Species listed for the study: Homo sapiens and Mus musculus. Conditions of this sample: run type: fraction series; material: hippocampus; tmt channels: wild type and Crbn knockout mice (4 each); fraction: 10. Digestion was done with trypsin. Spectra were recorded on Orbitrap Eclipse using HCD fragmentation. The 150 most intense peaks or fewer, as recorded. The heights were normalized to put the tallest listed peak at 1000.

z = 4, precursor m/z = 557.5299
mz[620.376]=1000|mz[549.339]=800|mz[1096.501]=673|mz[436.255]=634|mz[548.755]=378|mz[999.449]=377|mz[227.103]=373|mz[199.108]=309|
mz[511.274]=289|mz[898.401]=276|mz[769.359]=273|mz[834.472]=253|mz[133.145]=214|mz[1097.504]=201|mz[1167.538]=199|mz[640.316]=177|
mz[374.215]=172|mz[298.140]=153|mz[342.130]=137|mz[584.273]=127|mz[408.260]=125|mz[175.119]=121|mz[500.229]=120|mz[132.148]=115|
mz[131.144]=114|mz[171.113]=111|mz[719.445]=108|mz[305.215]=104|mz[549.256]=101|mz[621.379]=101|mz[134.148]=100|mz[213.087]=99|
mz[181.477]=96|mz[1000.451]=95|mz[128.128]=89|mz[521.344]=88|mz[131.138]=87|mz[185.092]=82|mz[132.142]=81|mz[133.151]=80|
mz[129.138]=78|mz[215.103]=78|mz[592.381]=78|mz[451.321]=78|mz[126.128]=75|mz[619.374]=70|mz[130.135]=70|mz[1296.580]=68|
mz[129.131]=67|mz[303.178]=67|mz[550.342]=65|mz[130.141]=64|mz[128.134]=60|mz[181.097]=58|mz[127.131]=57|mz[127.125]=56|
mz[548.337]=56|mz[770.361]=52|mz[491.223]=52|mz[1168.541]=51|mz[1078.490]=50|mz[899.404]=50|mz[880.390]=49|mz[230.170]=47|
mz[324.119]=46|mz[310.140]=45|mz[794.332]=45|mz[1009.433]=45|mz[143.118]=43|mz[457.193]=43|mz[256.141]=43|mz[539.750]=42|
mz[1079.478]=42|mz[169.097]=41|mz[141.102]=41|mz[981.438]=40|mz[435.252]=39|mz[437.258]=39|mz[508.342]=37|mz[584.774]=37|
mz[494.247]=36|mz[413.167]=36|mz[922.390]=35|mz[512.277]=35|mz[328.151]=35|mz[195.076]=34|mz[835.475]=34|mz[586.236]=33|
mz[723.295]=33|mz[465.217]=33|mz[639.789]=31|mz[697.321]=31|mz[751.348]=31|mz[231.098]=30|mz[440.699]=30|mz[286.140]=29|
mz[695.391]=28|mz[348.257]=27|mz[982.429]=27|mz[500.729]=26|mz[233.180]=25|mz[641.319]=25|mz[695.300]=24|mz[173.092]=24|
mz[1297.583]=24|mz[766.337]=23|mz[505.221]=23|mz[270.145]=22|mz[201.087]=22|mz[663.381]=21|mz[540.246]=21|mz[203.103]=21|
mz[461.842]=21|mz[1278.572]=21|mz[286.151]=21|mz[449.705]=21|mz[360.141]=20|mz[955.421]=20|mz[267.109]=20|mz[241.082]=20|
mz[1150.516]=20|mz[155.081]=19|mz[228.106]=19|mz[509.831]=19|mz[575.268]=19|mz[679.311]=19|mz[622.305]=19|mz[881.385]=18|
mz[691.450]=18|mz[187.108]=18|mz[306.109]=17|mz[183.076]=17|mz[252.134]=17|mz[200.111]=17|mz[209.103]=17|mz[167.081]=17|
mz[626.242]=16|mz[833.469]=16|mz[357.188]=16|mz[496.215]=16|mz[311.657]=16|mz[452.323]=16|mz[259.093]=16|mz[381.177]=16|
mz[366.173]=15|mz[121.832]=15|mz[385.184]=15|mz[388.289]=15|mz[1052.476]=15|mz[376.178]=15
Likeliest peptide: [+304.2071]-MLAVDPEAPTEEEHAQR (firm, 99%)
PTMs: a TMTpro tag on the N-terminus; Calculated mass: 2226.0911 Da; Error: -0.3 ppm; Share of listed intensity explained: 92%; Bond coverage: 16 of 16; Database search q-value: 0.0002; Observed mass: 2226.090 Da; Order not fixed by the main ion series: none
Annotation:
620.376	b3
549.339	b2
1096.501	y9
436.255	b1
548.755	y9(2+)
999.449	y8
227.103	PE internal
199.108	PT internal
511.274	y4
898.401	y7
769.359	y6
834.472	b5
133.145	reporter ion
1097.504	y9 13C
1167.538	y10
640.316	y5
374.215	y3
298.140	PEA internal
342.130	DPE internal
584.273	y10(2+)
408.260	a1
175.119	y1
500.229	y8(2+)
132.148	reporter ion
131.144	reporter ion
171.113	AV internal
719.445	b4
305.215	whole tag
549.256	y9(2+) 13C
621.379	b3 13C
134.148	reporter ion
213.087	DP internal
1000.451	y8 13C
128.128	reporter ion
521.344	a2
131.138	reporter ion
185.092	DP-CO internal
132.142	reporter ion
133.151	reporter ion
129.138	reporter ion
215.103	VD internal
592.381	a3
126.128	reporter ion
130.135	reporter ion
1296.580	y11
129.131	reporter ion
303.178	y2
550.342	b2 13C
130.141	reporter ion
128.134	reporter ion
181.097	PT-H2O internal
127.131	reporter ion
127.125	reporter ion
770.361	y6 13C
491.223	y8-H2O(2+)
1168.541	y10 13C
1078.490	y9-H2O
899.404	y7 13C
880.390	y7-H2O
324.119	DPE-H2O internal
310.140	PTE-H2O internal
143.118	AV-CO internal
457.193	PTEE internal
256.141	y4(2+)
539.750	y9-H2O(2+)
1079.478	y9-NH3
169.097	AP internal
141.102	AP-CO internal
981.438	y8-H2O
437.258	b1 13C
584.774	y10(2+) 13C
494.247	y4-NH3
413.167	DPEA internal
512.277	y4 13C
328.151	PTE internal
835.475	b5 13C
586.236	PTEEE internal
723.295	PTEEEH internal
465.217	y12(3+)
639.789	y11-H2O(2+)
697.321	y12(2+)
751.348	y6-H2O
231.098	TE internal
440.699	y7-H2O(2+)
286.140	AVD internal
982.429	y8-NH3
500.729	y8(2+) 13C
641.319	y5 13C
173.092	EA-CO internal
1297.583	y11 13C
270.145	APT internal
201.087	EA internal
203.103	TE-CO internal
1278.572	y11-H2O
286.151	y2-NH3
449.705	y7(2+)
360.141	TEE internal
267.109	EH internal
241.082	EE-H2O internal
1150.516	y10-NH3
228.106	PE internal 13C
575.268	y10-H2O(2+)
622.305	y5-H2O
691.450	a4
187.108	VD-CO internal
183.076	EA-H2O internal
252.134	APT-H2O internal
200.111	PT internal 13C
209.103	HA internal
357.188	y3-NH3
311.657	y5-H2O(2+)
259.093	EE internal
366.173	y9(3+)
385.184	y6(2+)
376.178	y6-H2O(2+)